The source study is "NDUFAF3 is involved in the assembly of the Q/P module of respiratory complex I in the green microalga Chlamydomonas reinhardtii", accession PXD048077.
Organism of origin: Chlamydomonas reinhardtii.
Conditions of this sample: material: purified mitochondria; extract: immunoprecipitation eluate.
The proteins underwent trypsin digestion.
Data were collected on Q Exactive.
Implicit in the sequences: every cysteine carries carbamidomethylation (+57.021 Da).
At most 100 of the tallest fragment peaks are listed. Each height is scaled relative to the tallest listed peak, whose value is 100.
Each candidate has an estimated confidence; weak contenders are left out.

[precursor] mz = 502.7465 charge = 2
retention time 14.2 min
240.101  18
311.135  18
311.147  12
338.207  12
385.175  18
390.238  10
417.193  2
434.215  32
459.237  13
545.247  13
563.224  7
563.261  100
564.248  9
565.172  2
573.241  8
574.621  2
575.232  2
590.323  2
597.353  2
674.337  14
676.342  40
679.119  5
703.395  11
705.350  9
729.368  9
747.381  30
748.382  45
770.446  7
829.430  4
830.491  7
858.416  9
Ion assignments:
b2-H2O 240.101
b3-H2O 311.135
y3-NH3 417.193
y3 434.215
y4-H2O 545.247
y4 563.261
y5 676.342
y6-H2O 729.368
y6 747.381
y7-NH3 858.416
Leading candidate: EQALECVR - 99%
Mods: only the fixed ones
Intensity explained: 57%
Protein match: Putative NADH:ubiquinone oxidoreductase 17.8 kDa subunit (CHLRE_12g555150v5, Q6V505)
Location: 74-81
Taxon: Chlamydomonas reinhardtii